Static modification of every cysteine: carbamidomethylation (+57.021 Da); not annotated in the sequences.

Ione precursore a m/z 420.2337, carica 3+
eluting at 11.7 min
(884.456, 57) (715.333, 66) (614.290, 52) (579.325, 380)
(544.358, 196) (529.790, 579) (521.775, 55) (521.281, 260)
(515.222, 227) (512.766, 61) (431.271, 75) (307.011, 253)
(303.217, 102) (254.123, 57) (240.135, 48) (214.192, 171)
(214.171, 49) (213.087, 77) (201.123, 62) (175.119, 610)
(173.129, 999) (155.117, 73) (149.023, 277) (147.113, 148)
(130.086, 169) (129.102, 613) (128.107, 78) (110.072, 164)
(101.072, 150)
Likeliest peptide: TVNREDLQKR
Estimated confidence: 99%
Modifications: none | Molecular formula: C51H91N19O18 | Matched intensity: 61% | Bond coverage: 6 of 9 | Organism: Dreissena polymorpha | Observed mass: 1257.679 Da | Order not shown by the fragments: N3-D6
Annotation:
101.072	imm(Q)
173.129	a2
175.119	y1
201.123	b2
303.217	y2
431.271	y3
515.222	int NRED
521.281	y8-17(2+)
529.790	y8(2+)
544.358	y4
579.325	y9(2+)
715.333	b6

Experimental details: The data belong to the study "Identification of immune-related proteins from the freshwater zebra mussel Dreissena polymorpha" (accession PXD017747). Species of origin: Dreissena polymorpha. The proteins underwent trypsin digestion. The spectra were recorded on Q Exactive HF.